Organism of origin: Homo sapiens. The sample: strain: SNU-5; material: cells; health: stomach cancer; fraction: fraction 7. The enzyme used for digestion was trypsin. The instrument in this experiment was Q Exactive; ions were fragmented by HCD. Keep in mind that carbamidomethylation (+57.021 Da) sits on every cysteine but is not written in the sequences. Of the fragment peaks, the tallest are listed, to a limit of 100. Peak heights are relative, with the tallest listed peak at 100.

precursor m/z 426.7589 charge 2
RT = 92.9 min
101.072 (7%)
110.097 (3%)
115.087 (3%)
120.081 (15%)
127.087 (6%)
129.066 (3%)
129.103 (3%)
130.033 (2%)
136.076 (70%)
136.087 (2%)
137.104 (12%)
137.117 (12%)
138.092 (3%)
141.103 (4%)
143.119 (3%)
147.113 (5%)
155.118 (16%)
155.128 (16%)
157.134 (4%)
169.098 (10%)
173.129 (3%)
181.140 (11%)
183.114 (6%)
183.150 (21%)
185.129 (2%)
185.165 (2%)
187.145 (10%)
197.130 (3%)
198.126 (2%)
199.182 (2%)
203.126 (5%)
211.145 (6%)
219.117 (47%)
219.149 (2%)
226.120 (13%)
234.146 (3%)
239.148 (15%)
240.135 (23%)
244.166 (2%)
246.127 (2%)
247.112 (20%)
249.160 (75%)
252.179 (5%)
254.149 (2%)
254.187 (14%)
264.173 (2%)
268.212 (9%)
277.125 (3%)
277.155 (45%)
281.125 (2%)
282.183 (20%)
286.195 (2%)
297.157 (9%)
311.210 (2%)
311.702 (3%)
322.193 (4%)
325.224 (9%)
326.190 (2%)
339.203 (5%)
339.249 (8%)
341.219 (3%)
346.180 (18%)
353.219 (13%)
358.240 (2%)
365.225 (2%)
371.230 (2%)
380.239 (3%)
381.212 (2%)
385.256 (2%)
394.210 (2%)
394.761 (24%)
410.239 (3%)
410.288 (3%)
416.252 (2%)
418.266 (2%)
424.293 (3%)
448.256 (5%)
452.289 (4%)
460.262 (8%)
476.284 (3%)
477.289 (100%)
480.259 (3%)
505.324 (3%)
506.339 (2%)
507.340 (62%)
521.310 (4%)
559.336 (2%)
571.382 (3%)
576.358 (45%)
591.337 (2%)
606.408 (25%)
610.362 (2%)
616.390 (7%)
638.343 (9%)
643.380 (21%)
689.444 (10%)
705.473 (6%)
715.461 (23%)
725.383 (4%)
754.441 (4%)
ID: M[+15.9949]VVPAALK[+8.0142] 0.99
Modified residues: oxidation on M1 and a heavy SILAC label on K8
Calculated mass: 851.5030 Da
Error: +0.3 ppm
Backbone bonds with an ion: 7 of 7
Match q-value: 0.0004
Residues whose order the peaks leave open: none
Assignments: {"155.128": "y1", "268.212": "y2", "339.249": "y3", "410.288": "y4", "507.340": "y5", "606.408": "y6", "705.473": "y7", "247.112": "b2", "346.180": "b3", "137.117": "y1-18", "183.114": "b2-64", "282.183": "b3-64", "521.310": "b6-64", "219.117": "a2", "394.761": "parent-64^2", "240.135": "int. PAA", "339.203": "int. VPAA", "353.219": "int. PAAL"}